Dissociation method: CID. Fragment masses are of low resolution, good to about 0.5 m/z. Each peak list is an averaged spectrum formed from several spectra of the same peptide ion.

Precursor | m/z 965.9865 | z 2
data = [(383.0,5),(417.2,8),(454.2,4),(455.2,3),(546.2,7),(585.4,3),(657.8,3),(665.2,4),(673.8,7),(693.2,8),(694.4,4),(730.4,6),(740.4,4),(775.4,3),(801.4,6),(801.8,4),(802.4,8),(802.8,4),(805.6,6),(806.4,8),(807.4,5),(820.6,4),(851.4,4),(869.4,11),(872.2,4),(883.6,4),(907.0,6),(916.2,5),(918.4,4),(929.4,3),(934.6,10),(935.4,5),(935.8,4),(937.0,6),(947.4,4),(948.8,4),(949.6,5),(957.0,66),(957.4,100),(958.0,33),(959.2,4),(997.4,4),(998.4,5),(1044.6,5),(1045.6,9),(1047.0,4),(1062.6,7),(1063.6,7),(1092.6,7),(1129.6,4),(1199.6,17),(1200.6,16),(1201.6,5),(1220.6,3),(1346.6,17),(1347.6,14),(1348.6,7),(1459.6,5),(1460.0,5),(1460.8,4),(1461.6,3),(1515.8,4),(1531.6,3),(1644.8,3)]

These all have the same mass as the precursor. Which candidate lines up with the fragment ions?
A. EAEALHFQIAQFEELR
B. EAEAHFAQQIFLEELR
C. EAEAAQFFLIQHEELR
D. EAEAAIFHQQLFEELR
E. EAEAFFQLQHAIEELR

Candidate D, EAEAAIFHQQLFEELR. Count of matched b and y ions: 4 for A, 5 for B, 6 for C, 15 for D and 6 for E.

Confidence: 0.99
Assignments: prec-18^2+ = 957.4 | y9 = 1199.6 | y10 = 1346.6 | y9 isotope = 1200.6 | y10 isotope = 1347.6 | b8 = 869.4 | y7 = 934.6 | y8-17 = 1045.6 | y6 = 806.4 | y3 = 417.2 | y4 = 546.2 | y8 = 1062.6 | y10^2+ = 673.8 | y13^2+ = 801.4 | y11^2+ = 730.4 | y7 isotope = 935.4 | y6 isotope = 807.4 | y8-18 = 1044.6 | b5-18 = 454.2 | b8-18 = 851.4 | b9 = 997.4 | b11-18 = 1220.6 | b6 = 585.4